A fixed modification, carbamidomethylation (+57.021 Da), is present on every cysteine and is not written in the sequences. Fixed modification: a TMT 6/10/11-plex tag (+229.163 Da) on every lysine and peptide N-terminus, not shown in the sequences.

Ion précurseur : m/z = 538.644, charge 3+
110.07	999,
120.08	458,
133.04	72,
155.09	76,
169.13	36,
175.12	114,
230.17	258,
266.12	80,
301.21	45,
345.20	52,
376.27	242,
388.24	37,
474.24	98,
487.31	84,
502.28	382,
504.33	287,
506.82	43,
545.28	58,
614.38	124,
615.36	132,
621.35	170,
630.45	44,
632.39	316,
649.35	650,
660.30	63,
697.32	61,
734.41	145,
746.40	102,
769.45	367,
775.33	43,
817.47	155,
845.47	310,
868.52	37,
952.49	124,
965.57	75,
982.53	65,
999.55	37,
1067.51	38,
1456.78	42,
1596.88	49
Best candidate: ASNFPVHQQK - very high
Modifications: only the fixed ones
Formula: C67[13C]8H118N18[15N]2O19
Calculated monoisotopic mass: 1612.9091 Da
Cleavages seen: 9 of 9
Order not fixed by the main ion series: none
Assignments:
* 110.07 = immonium H
* 120.08 = immonium F
* 230.17 = intact tag
* 266.12 = int(HQ)
* 301.21 = b1
* 376.27 = y1
* 388.24 = b2
* 487.31 = y2-NH3
* 502.28 = b3
* 504.33 = y2
* 614.38 = y3-H2O
* 615.36 = y3-NH3
* 621.35 = a4
* 632.39 = y3
* 649.35 = b4
* 746.40 = b5
* 769.45 = y4
* 817.47 = a6
* 845.47 = b6
* 868.52 = y5
* 965.57 = y6
* 982.53 = b7

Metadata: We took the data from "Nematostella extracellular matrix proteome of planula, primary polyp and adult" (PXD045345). Origin (species): Nematostella vectensis. The sample: material: decellularized mesoglea (extracellular matrix). Protein cleavage by trypsin. What were the spectra measured on? Q Exactive.